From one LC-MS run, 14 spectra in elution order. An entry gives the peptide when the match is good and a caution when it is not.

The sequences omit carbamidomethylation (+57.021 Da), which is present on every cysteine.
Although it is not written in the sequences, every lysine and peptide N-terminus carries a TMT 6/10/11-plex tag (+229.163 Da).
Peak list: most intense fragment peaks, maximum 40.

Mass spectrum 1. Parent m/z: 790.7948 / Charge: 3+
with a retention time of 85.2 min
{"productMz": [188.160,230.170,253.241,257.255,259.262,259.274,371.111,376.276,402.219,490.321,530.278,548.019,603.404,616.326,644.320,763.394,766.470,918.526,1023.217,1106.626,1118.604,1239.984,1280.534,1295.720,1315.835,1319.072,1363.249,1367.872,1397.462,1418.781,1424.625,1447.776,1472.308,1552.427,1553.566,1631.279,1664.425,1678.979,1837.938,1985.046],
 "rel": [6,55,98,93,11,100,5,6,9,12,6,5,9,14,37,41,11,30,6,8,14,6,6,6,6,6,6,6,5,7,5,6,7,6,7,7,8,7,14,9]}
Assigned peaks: 376.276 [y1 +K] | 490.321 [y2 +N] | 603.404 [y3 +I] | 766.470 [y4 +Y] | 918.526 [b4] | 1118.604 [b6 +AE] | 230.170 [whole tag]
Call: SKEDAEKEYINK (probable, 90%)
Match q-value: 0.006
Residues whose order the peaks leave open: S1-D4, A5-E6, K7-E8

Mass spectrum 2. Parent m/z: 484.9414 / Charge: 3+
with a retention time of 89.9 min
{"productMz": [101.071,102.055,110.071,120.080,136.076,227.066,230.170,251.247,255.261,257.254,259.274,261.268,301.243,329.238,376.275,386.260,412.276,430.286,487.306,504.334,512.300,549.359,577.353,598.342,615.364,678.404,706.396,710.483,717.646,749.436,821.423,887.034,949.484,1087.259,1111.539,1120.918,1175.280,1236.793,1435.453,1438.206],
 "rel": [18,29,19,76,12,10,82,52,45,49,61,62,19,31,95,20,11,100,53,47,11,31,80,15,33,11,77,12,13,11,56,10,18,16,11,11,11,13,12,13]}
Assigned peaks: 376.275 [y1 +K] | 504.334 [y2 +Q] | 329.238 [b1 +V] | 430.286 [b2 +T] | 577.353 [b3 +F] | 706.396 [b4 +E] | 821.423 [b5 +D] | 949.484 [b6 +Q] | 487.306 [y2-NH3] | 615.364 [y3-NH3] | 412.276 [b2-H2O] | 301.243 [a1] | 549.359 [a3] | 678.404 [a4] | 101.071 [Imm-Q] | 102.055 [Imm-E] | 120.080 [Imm-F] | 230.170 [whole tag]
Call: VTFEDQQK (secure, 99%)
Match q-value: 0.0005
Organism: Mytilus galloprovincialis
Residues whose order the peaks leave open: none

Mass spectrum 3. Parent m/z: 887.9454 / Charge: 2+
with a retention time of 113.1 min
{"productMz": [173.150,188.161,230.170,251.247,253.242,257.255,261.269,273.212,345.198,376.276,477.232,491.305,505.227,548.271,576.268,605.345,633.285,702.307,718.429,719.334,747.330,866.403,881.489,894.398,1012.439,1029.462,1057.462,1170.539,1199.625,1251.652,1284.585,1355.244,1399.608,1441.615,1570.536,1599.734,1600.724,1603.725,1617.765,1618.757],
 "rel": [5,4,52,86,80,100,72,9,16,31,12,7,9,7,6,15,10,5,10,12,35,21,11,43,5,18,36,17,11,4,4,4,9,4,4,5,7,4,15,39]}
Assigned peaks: 376.276 [y1 +K] | 491.305 [y2 +D] | 605.345 [y3 +N] | 718.429 [y4 +I] | 881.489 [y5 +Y] | 1199.625 [y8 +GNF] | 345.198 [b1 +D] | 505.227 [b2 +C] | 576.268 [b3 +A] | 633.285 [b4 +G] | 747.330 [b5 +N] | 894.398 [b6 +F] | 1057.462 [b7 +Y] | 1170.539 [b8 +I] | 1284.585 [b9 +N] | 1399.608 [b10 +D] | 477.232 [a2] | 548.271 [a3] | 719.334 [a5] | 866.403 [a6] | 1029.462 [a7] | 230.170 [whole tag]
Call: DCAGNFYINDK (secure, 99%)
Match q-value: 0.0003
Organism: Mytilus galloprovincialis
Residues whose order the peaks leave open: none

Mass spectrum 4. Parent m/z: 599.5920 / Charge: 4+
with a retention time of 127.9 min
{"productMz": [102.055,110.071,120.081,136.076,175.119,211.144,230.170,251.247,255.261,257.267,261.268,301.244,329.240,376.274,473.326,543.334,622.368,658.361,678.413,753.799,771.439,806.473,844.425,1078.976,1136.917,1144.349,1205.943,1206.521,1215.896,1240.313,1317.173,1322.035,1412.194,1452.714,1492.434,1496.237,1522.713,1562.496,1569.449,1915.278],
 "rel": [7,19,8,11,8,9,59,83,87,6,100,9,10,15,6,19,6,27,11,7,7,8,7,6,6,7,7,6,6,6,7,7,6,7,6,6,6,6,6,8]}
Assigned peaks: 376.274 [y1 +K] | 329.240 [b1 +V] | 543.334 [b3 +VD] | 658.361 [b4 +D] | 771.439 [b5 +L] | 622.368 [b7^2+ +KD] | 678.413 [y3-NH3] | 806.473 [y4-NH3] | 301.244 [a1] | 102.055 [Imm-E] | 136.076 [Imm-Y] | 230.170 [whole tag]
Call: VVDDLKDEAEQYRK (probable, 90%)
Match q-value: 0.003
Organism: Mytilus galloprovincialis
Residues whose order the peaks leave open: V2-D3, K6-D7, E8-R13

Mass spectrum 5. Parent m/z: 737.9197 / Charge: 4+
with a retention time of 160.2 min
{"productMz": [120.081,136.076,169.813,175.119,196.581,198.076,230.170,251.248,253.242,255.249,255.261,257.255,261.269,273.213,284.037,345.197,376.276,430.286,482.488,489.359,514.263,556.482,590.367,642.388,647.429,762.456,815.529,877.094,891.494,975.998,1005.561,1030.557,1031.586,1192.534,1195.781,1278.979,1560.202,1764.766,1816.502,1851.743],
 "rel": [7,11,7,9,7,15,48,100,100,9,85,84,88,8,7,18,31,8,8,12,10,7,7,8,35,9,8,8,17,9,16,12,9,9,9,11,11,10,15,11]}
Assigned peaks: 376.276 [y1 +K] | 489.359 [y2 +L] | 647.429 [y4 +SA] | 762.456 [y5 +D] | 891.494 [y6 +E] | 345.197 [b1 +D] | 430.286 [a2] | 136.076 [Imm-Y] | 230.170 [whole tag]
Call: DLKPENLLYEDLREDSALK (probable, 90%)
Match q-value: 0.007
Organism: Mytilus galloprovincialis
Residues whose order the peaks leave open: L2-R13, S16-A17

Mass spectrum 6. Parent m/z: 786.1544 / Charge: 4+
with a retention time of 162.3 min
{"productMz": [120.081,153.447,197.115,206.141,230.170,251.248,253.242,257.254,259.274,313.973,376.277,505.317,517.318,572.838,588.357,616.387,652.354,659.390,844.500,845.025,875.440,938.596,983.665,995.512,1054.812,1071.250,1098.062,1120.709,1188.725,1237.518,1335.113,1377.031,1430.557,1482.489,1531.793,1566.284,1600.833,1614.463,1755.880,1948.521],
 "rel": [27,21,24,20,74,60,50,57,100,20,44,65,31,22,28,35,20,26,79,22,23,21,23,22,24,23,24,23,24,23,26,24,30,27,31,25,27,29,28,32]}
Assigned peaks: 376.277 [y1 +K] | 505.317 [y2 +E] | 652.354 [y3 +M(ox)] | 517.318 [b3 +SSI] | 616.387 [b4 +V] | 844.500 [b6 +LD] | 588.357 [y3-CH4SO] | 659.390 [y4-CH4SO] | 230.170 [whole tag]
Call: SSIVLDVKPWDDETDMEAM(ox)EK (probable, 85%)
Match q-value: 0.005
Organism: Mytilus galloprovincialis
Residues whose order the peaks leave open: S1-I3, L5-D6, V7-A18

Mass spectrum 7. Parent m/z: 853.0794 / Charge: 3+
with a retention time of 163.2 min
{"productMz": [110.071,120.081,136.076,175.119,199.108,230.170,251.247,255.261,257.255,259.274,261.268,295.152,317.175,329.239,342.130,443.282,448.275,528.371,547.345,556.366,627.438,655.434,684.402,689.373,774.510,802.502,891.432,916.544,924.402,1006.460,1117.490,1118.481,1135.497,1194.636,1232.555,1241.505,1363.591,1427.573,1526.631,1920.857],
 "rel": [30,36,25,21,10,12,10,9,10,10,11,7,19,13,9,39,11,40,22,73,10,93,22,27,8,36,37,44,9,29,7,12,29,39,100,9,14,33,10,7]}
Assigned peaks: 175.119 [y1 +R] | 689.373 [y5] | 891.432 [y7 +SD] | 1006.460 [y8 +D] | 1135.497 [y9 +E] | 1232.555 [y10 +P] | 1363.591 [y11 +M] | 329.239 [b1 +V] | 443.282 [b2 +N] | 556.366 [b3 +I] | 655.434 [b4 +V] | 802.502 [b5 +F] | 916.544 [b6 +N] | 1194.636 [b8 +YD] | 295.152 [y2-NH3] | 1117.490 [y9-H2O] | 1118.481 [y9-NH3] | 528.371 [a3] | 627.438 [a4] | 774.510 [a5] | 342.130 [int PED] | 110.071 [Imm-H] | 120.081 [Imm-F] | 136.076 [Imm-Y] | 230.170 [whole tag]
Call: VNIVFNYDMPEDSDTYLHR (secure, 99%)
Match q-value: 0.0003
Organism: Mytilus galloprovincialis
Residues whose order the peaks leave open: Y7-D8, S13-D14, T15-H18
Probably mixed in: AFVHWYVGEGMEEGEFSEAR [z=3] - 448.275 [b2] | 547.345 [b3] | 684.402 [b4] | 924.402 [y8] | 1241.505 [y11] | 1427.573 [y13]

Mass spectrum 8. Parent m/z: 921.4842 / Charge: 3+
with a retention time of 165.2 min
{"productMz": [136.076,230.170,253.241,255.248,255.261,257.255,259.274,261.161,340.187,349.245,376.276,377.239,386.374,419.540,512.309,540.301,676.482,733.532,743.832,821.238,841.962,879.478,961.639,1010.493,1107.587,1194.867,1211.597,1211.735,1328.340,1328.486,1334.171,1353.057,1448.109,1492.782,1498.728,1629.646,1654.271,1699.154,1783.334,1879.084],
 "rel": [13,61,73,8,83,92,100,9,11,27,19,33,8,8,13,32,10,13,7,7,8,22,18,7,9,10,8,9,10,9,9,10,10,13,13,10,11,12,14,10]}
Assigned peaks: 376.276 [y1 +K] | 733.532 [y2 +K] | 961.639 [y4 +EV] | 1492.782 [y9] | 377.239 [b1 +F] | 540.301 [b2 +Y] | 879.478 [b5 +PLE] | 1107.587 [b7 +ID] | 349.245 [a1] | 512.309 [a2] | 340.187 [int PLE] | 136.076 [Imm-Y] | 230.170 [whole tag]
Call: FYPLEIDYGDDEDEVKK (secure, 99%)
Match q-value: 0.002
Organism: Mytilus galloprovincialis
Residues whose order the peaks leave open: P3-E5, I6-D7, G9-D13, E14-V15

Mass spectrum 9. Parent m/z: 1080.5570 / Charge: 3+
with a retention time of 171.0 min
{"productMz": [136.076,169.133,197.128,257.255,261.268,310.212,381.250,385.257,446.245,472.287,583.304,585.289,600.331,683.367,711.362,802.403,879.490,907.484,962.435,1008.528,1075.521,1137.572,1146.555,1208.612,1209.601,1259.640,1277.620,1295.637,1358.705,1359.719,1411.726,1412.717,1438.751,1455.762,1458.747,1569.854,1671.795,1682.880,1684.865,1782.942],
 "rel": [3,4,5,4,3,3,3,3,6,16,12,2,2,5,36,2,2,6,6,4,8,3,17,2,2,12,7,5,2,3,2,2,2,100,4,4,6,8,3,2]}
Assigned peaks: 385.257 [y3 +PLR] | 472.287 [y4 +S] | 802.403 [y7 +NTD] | 962.435 [y8 +C] | 1075.521 [y9 +L] | 1146.555 [y10 +A] | 1259.640 [y11 +I] | 1358.705 [y12 +V] | 1455.762 [y13 +P] | 1682.880 [y15 +NI] | 446.245 [b2 +TD] | 583.304 [b3 +H] | 711.362 [b4 +Q] | 907.484 [b6 +PV] | 1008.528 [b7 +T] | 1137.572 [b8 +E] | 1208.612 [b9 +A] | 1295.637 [b10 +S] | 1277.620 [b10-H2O] | 683.367 [a4] | 879.490 [a6] | 169.133 [int PV-CO] | 197.128 [int PV] | 310.212 [int IPV] | 381.250 [int PVIA] | 585.289 [int PVTEAS] | 136.076 [Imm-Y] | 1359.719 [y12 isotope]
Call: TDHQPVTEASYVNIPVIALCNTDSPLR (secure, 99%)
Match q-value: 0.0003
Organism: Mytilus galloprovincialis
Residues whose order the peaks leave open: T1-D2, P5-V6, Y11-V12, N13-I14, N21-D23, P25-R27

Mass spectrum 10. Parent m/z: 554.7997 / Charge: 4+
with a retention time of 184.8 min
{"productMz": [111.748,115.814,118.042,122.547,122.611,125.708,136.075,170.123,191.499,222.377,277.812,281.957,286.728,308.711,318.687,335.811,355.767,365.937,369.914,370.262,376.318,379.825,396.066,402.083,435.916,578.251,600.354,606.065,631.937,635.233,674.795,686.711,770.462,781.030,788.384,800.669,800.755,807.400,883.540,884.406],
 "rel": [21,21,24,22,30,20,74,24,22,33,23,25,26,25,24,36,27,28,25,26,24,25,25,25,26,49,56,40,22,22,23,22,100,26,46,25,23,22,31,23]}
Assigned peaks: 578.251 [y5] | 788.384 [y7 +PL] | 600.354 [b4] | 770.462 [b6 +LG] | 883.540 [b7 +I] | 136.075 [Imm-Y]
Call: GIAELGIYPAVDPLDSNSR (probable, 90%)
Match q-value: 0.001
Residues whose order the peaks leave open: G1-E4, L5-G6, Y8-D12, P13-L14, D15-R19

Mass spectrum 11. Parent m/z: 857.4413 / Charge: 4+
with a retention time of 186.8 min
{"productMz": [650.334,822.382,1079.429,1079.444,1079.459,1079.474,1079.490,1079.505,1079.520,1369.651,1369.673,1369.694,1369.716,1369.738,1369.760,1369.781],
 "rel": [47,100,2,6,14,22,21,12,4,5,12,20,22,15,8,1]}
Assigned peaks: 1369.738 [y9] | 650.334 [b4] | 822.382 [b6 +GD] | 1079.490 [b8 +QE]
Call: FTGDGDQEPGIEAGDIIIVLDEKEHDR (uncertain, 60%)

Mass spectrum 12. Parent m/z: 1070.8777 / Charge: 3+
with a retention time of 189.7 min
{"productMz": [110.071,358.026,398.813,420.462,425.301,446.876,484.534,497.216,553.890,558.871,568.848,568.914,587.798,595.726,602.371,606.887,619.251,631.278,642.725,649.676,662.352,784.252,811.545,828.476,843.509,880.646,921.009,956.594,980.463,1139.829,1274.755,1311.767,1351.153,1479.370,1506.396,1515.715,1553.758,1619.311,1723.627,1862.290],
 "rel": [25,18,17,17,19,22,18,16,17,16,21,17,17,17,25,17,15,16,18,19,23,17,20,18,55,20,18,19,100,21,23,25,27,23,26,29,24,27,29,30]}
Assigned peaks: 980.463 [y8] | 602.371 [b4] | 843.509 [b6 +IQ] | 956.594 [b7 +L] | 1311.767 [b10 +IQN] | 110.071 [Imm-H]
Call: SALTIQLIQNHFVEEYDPTIEDSYR (uncertain, 60%)

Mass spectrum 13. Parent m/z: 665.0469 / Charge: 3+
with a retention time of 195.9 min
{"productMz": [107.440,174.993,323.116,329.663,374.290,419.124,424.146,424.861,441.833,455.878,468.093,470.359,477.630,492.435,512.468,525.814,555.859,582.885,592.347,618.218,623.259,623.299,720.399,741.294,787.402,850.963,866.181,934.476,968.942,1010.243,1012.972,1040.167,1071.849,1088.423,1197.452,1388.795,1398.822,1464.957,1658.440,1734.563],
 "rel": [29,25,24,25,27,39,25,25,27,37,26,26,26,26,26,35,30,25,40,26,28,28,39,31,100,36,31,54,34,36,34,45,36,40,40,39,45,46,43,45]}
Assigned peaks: 592.347 [y3 +SEK] | 720.399 [y4 +Q] | 787.402 [b5] | 934.476 [b6 +F]
Call: EAEEVFLLIQSEK (uncertain, 60%)

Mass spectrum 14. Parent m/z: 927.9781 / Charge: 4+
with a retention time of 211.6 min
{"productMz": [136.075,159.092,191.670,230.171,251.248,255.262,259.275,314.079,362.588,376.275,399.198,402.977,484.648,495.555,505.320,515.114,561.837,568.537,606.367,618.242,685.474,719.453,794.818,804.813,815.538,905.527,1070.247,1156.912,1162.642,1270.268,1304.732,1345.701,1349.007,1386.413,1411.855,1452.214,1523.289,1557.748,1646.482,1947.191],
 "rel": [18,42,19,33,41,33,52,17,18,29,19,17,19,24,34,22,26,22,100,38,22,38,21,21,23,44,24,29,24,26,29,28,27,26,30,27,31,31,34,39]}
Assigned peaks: 376.275 [y1 +K] | 505.320 [y2 +E] | 606.367 [y3 +T] | 719.453 [y4 +I] | 905.527 [y5 +W] | 815.538 [b3 +KLD] | 1345.701 [y9-H2O] | 136.075 [Imm-Y] | 159.092 [Imm-W] | 230.171 [whole tag]
Call: KLDESYTFQQFSANVEEEEAWITEK (probable, 90%)
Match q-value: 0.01
Organism: Mytilus galloprovincialis
Residues whose order the peaks leave open: K1-D3, E4-A20

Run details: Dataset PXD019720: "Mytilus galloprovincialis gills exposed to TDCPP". Sample source (organism): Mytilus galloprovincialis. Experimental condition: run type: fraction series; material: gills; mixed conditions: control, solvent control (acetone) and TDCPP 10 µg/L at 7 and 28 days; extract: high pH reversed-phase peptide fraction; fraction: fraction 4. The protease here was trypsin. Acquired on LTQ Orbitrap Elite.